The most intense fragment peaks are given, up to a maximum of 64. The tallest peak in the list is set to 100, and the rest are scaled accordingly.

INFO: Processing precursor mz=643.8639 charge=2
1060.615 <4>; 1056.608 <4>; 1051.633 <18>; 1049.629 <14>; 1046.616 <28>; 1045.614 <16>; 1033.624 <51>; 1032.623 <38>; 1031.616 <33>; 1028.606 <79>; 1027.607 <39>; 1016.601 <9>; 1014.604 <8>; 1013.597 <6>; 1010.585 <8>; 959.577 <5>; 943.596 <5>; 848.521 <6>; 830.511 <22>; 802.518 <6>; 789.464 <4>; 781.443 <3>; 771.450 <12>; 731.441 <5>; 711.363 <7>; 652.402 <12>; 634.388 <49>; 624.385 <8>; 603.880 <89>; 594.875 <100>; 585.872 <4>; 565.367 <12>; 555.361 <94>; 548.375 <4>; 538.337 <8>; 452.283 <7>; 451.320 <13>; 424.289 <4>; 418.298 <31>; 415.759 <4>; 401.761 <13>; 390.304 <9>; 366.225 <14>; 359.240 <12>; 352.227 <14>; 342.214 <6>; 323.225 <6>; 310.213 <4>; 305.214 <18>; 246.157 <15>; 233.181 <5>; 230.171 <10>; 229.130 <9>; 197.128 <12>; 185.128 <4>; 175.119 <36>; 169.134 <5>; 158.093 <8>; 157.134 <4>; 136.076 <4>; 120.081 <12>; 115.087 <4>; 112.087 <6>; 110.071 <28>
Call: [TMTpro]-LFS[Phospho]PVIAR
Reliability: confident, 99%
Formula: C51[13C]7H97N12[15N]2O16P | Share of listed intensity explained: 45% | Cleavages seen: 6 of 7 | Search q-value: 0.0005 | Neutral mass: 1285.713 Da | Order taken from the database: P4-V5
Assigned peaks:
| m/z | ion |
|---|---|
| 112.087 | imm. R-NH3 |
| 120.081 | imm. F |
| 157.134 | IA-CO internal |
| 158.093 | y1-NH3 |
| 169.134 | PV-CO internal |
| 175.119 | y1 |
| 185.128 | IA internal |
| 197.128 | PV internal |
| 229.130 | y2-NH3 |
| 246.157 | y2 |
| 305.214 | cleaved tag |
| 310.213 | PVI internal |
| 342.214 | y3-NH3 |
| 359.240 | y3 |
| 390.304 | a1 |
| 418.298 | b1 |
| 538.337 | y5-NH3 |
| 555.361 | y5 |
| 565.367 | b2 |
| 594.875 | prec-H3PO4++ |
| 624.385 | y6-H3PO4 |
| 634.388 | b3-H3PO4 |
| 731.441 | b4-H3PO4 |
| 771.450 | y7-H3PO4 |
| 830.511 | b5-H3PO4 |
| 943.596 | b6-H3PO4 |

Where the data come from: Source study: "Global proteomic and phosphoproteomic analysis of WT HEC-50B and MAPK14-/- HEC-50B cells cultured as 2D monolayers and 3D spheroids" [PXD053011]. The sample under study is from Homo sapiens. Sample conditions: strain: HEC-50B; material: cells; time: 12 days culture; extract: phosphopeptides (Fe-NTA enrichment); mixed conditions: wild type and MAPK14 knockout, 2D monolayer and 3D spheroid; fraction: 2. The digest was prepared with trypsin. Spectra were acquired by HCD fragmentation; the instrument was Orbitrap Exploris 480.